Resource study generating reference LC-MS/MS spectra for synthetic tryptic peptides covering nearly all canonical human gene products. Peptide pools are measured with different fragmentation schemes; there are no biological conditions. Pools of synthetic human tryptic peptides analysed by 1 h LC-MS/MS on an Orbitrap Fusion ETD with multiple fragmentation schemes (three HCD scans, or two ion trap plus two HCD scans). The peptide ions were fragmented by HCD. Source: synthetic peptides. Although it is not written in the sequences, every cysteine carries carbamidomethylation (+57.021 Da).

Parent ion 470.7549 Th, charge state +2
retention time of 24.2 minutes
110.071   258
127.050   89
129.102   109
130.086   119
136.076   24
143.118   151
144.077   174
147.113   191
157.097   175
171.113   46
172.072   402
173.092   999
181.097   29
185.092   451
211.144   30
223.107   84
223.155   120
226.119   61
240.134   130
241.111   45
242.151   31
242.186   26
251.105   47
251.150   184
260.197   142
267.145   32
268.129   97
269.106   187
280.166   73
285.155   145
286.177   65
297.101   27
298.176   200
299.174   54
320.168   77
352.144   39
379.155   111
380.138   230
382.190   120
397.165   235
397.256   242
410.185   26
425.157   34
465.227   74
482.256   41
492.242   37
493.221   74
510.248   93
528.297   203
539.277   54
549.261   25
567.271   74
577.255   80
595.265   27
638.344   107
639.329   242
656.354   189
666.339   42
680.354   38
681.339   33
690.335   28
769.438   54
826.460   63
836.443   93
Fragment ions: 172.072 b2, 110.071 immonium H, 639.329 y5-NH3, 397.256 y3, 397.165 internal QMH, 528.297 y4, 147.113 y1, 656.354 y5, 144.077 a2, 285.155 b3, 260.197 y2, 382.190 internal MHI, 130.086 y1-NH3, 129.102 y1-H2O, 268.129 b3-NH3, 510.248 internal LQMH, 320.168 y5-NH3++, 826.460 y7, 769.438 y6, 299.174 internal GLQ, 267.145 b3-H2O, 242.186 y2-H2O
Candidate: NGLQMHIK - 99%
PTMs: none | Elemental formula: C40H69N13O11S | Calculated mass: 939.4960 Da | Explained intensity: 42% | Neutral mass: 939.495 Da | Order not fixed by the main ion series: none